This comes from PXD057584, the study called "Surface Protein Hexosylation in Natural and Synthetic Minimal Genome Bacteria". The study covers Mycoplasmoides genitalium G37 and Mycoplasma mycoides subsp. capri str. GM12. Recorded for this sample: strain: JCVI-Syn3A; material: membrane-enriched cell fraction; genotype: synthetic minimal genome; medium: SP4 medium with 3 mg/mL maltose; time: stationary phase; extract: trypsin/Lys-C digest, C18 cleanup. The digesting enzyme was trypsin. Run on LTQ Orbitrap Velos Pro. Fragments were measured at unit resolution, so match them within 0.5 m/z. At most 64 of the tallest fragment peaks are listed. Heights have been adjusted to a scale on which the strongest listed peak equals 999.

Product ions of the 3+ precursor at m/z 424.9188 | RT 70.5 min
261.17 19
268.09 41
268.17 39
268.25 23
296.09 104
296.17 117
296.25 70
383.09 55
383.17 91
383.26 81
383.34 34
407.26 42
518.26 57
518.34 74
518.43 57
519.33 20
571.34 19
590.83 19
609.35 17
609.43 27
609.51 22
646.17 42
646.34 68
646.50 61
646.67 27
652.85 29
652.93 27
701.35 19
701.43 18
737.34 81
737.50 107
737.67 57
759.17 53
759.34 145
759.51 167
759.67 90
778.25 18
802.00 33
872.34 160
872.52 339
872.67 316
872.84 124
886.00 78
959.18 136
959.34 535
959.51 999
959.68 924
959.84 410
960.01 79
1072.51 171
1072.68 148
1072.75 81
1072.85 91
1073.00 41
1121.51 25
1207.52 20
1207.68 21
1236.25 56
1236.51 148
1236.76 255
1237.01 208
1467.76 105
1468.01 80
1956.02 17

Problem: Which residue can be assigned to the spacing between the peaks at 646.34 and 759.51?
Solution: The two peaks differ by 113.17; this matches leucine or isoleucine (L/I), residue mass 113.08.

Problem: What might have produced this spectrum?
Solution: EALSLLKEEIK
Estimated probability: 99%

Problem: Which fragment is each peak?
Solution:
| m/z | ion |
|---|---|
| 518.34 | y4 |
| 646.34 | y5 |
| 759.51 | y6 |
| 872.52 | y7 |
| 959.51 | y8 |
| 1072.51 | y9 |
| 296.17 | b3-H2O |
| 383.17 | b4-H2O |
| 609.43 | b6-H2O |
| 737.50 | b7-H2O |

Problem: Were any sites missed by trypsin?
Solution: Cleavage did not occur after K7; the total is 1.

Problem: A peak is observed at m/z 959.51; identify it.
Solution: Peak at m/z 959.51, assigned y8: the last 8 residues (SLLKEEIK), charge 1+.

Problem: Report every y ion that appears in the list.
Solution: y4, y5, y6, y7, y8 and y9.